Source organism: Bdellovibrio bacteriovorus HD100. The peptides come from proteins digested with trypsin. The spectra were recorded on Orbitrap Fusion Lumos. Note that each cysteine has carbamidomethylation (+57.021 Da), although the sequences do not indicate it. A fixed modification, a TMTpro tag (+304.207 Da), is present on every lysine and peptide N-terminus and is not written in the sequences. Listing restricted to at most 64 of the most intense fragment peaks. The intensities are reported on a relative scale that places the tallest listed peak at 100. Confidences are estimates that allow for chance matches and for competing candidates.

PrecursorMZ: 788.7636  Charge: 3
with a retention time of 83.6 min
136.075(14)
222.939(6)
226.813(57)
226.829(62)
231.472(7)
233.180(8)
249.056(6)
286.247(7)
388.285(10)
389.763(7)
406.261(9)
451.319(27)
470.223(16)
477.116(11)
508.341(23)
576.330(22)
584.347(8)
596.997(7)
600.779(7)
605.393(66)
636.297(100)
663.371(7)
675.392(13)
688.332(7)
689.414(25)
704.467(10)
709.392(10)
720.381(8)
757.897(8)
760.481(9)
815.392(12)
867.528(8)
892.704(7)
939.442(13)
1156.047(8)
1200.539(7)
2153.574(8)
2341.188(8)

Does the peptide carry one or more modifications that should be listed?
Yes, specifically oxidation on M5.

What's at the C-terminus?
Lysine (K).

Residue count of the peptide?
16 residues long.

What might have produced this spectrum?
AEGTM[+15.9949]EFNALLYVPGK, probability 99%

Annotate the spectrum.
imm(Y) at 136.08, y1 at 451.32, y2 at 508.34, y3 at 605.39, b4 at 663.37, y4 at 704.47, y5 at 867.53, b6 at 939.44, b8 at 1200.54

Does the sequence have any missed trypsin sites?
Count: 0.

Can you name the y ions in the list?
y1, y2, y3, y4 and y5.

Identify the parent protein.
Chaperone protein HtpG (htpG, P61184), residues 262 to 277.

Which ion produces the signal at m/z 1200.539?
The peak at m/z 1200.539 is the ion b8, which here means the first 8 residues (AEGTMEFN), charge 1+.